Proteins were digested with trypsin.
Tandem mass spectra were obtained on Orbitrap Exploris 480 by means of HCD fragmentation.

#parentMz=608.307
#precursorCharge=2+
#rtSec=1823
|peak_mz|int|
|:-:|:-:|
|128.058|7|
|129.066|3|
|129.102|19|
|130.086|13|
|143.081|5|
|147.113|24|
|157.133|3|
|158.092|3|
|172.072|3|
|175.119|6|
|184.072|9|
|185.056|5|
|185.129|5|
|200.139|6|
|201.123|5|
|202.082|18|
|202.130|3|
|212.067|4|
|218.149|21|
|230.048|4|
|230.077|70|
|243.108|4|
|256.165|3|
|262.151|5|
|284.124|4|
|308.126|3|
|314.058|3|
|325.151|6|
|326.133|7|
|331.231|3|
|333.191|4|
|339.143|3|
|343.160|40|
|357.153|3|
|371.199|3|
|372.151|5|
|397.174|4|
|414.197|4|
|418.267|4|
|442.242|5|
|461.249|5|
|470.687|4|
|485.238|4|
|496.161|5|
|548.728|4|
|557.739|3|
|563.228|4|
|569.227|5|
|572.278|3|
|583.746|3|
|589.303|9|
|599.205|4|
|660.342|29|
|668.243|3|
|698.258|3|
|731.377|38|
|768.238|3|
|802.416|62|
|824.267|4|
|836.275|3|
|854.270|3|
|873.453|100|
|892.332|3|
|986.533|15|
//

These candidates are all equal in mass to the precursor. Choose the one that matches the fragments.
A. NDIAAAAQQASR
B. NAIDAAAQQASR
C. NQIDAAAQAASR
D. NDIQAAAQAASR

NDIAAAAQQASR (A).

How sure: 99%
Peak assignments: internal AA at 143.081 | internal IA-CO at 157.133 | y1-NH3 at 158.092 | y1 at 175.119 | internal IA at 185.129 | a2 at 202.082 | b2-H2O at 212.067 | b2 at 230.077 | internal IAA at 256.165 | y2 at 262.151 | b3-H2O at 325.151 | b3-NH3 at 326.133 | y3 at 333.191 | b3 at 343.160 | b4-NH3 at 397.174 | b4 at 414.197 | y4 at 461.249 | b5 at 485.238 | y5-NH3 at 572.278 | y5 at 589.303 | y6 at 660.342 | y7 at 731.377 | y8 at 802.416 | y9 at 873.453 | y10 at 986.533